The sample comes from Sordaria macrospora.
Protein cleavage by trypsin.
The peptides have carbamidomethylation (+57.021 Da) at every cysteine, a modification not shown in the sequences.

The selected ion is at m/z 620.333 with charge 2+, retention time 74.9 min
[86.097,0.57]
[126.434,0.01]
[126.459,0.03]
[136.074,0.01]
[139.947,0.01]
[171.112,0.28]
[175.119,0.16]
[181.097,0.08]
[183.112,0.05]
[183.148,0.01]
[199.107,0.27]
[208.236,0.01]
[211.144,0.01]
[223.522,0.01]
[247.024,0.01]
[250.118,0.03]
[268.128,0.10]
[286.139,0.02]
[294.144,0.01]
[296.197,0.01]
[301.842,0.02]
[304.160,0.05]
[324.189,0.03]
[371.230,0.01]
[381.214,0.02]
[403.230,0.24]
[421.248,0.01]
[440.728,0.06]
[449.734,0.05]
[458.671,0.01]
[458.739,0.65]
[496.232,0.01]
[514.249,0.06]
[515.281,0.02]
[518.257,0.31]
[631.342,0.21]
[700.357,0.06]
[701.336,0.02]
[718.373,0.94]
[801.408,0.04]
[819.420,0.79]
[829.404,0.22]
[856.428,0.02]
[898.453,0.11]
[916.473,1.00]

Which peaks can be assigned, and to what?
y1 +R = 175.119, y2 +E = 304.160, y3 +V = 403.230, y4 +D = 518.257, y5 +L = 631.342, y6 +S = 718.373, y7 +T = 819.420, y8 +P = 916.473, y8++ = 458.739, y9++ +L = 515.281, b3 +[Gln->pyro-Glu]-QVL = 324.189, b4 +P = 421.248, y6-H2O = 700.357, y7-H2O = 801.408, y8-H2O++ = 449.734, a2 = 183.112, a3 = 296.197, int. PT-CO = 171.112, int. PT-H2O = 181.097, int. LP-CO = 183.148, int. PT = 199.107, int. LP = 211.144, int. PTS-H2O = 268.128, int. PTS = 286.139, int. PTSLD = 514.249, imm(L/I) = 86.097

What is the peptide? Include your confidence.
[Gln->pyro-Glu]-QVLPTSLDVER
How sure: firm
Other possibilities: none

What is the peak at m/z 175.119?
The peak at m/z 175.119 belongs to y1, i.e. the last residue (R), charge 1+.

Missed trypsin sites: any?
It has none.